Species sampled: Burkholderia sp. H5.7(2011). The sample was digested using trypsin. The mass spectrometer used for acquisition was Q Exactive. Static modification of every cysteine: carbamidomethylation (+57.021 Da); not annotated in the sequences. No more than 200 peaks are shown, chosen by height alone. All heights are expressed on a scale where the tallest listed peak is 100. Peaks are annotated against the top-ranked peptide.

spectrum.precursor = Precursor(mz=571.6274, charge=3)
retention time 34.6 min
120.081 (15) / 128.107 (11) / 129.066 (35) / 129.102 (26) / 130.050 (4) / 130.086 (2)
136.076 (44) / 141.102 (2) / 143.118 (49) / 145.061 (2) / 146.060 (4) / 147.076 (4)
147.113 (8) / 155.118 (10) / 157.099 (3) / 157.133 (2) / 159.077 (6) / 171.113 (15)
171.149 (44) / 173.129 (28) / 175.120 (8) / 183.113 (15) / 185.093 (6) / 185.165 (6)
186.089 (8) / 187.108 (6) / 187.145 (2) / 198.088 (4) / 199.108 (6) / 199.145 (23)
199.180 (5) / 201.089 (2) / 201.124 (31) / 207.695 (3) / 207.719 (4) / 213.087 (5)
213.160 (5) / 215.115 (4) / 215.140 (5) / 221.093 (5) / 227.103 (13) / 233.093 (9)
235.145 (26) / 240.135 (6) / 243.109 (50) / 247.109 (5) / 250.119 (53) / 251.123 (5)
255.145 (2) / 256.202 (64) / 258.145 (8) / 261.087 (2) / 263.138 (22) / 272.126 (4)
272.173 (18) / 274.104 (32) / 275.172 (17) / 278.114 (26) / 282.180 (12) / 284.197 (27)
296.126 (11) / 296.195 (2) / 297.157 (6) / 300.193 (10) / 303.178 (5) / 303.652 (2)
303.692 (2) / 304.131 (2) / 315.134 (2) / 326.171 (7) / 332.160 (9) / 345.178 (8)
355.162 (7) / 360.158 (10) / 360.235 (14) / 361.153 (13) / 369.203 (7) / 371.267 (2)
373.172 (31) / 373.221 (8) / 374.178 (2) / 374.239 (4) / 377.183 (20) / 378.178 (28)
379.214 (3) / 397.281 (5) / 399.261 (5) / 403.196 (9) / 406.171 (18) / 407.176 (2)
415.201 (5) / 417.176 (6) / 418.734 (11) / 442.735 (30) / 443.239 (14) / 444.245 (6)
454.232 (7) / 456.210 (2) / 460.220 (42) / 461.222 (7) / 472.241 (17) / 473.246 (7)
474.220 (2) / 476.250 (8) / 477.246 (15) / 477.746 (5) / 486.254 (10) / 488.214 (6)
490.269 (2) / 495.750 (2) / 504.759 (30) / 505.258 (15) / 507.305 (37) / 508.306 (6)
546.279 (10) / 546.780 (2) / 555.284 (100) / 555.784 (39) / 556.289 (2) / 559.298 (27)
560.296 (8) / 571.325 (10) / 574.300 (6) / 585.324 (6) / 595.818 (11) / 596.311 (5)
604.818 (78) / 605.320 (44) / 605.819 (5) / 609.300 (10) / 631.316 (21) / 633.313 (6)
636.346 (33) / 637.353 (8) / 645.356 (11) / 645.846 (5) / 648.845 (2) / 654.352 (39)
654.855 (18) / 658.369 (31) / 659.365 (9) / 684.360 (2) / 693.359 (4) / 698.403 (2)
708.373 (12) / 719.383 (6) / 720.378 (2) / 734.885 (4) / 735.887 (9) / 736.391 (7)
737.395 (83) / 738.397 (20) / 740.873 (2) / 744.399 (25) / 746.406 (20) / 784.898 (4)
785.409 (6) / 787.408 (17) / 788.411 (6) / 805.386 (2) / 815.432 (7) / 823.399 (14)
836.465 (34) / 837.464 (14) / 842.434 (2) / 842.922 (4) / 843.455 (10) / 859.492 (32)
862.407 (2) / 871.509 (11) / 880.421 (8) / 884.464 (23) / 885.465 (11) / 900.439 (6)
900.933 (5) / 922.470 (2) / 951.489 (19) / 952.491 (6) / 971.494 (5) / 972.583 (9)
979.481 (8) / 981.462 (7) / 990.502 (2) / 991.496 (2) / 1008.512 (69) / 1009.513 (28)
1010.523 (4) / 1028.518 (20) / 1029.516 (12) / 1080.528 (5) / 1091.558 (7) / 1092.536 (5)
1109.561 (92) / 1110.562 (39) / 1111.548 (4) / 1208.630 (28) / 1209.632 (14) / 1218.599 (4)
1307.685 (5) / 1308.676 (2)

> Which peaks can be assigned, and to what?
147.113 is y1+, 360.235 is y3+, 507.305 is y4+, 636.346 is y5+, 737.395 is y6+, 369.203 is y6++, 836.465 is y7+, 418.734 is y7++, 951.489 is y8+, 476.250 is y8++, 1008.512 is y9+, 504.759 is y9++, 1109.561 is y10+, 555.284 is y10++, 1208.630 is y11+, 604.818 is y11++, 1307.685 is y12+, 654.352 is y12++, 735.887 is y13++, 129.066 is b2+, 243.109 is b3+, 406.171 is b4+, 129.102 is y1-H2O+, 130.086 is y1-NH3+, 719.383 is y6-H2O+, 990.502 is y9-H2O+, 495.750 is y9-H2O++, 1091.558 is y10-H2O+, 1092.536 is y10-NH3+, 546.279 is y10-H2O++, 595.818 is y11-H2O++, 488.214 is b5-NH3+, 215.115 is a3+, 378.178 is a4+, 159.077 is int. TG, 171.149 is int. VV-CO, 173.129 is int. VT-CO, 183.113 is int. VT-H2O, 186.089 is int. AN, 199.145 is int. VV, 201.124 is int. VT, 235.145 is int. YV-CO, 240.135 is int. VTG-H2O, 250.119 is int. NY-CO, 258.145 is int. VTG, 263.138 is int. YV, 272.126 is int. GDV, 274.104 is int. TGD, 278.114 is int. NY, 373.172 is int. VTGD, 377.183 is int. NYV, 120.081 is imm F, 136.076 is imm Y, 251.123 is int. NY-CO 13C, 374.178 is int. VTGD 13C, 407.176 is b4+ 13C, 505.258 is y9++ 13C, 508.306 is y4+ 13C, 546.780 is y10-H2O++ 13C, 555.784 is y10++ 13C, 556.289 is y10++ 13C2, 605.320 is y11++ 13C, 605.819 is y11++ 13C2, 637.353 is y5+ 13C, 654.855 is y12++ 13C, 736.391 is y13++ 13C, 738.397 is y6+ 13C, 837.464 is y7+ 13C, 952.491 is y8+ 13C, 991.496 is y9-H2O+ 13C, 1009.513 is y9+ 13C, 1010.523 is y9+ 13C2, 1110.562 is y10+ 13C, 1209.632 is y11+ 13C

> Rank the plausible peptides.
{"GANYVVTGDVTEFGRK": 0.99}
Apparently also in the isolation window: VSLVIGTPGGSR (2+), giving 175.120 is y1+, 187.108 is b2+, 300.193 is b3+, 399.261 is b4+, 473.246 is y5+, 631.316 is y7+, 744.399 is y8+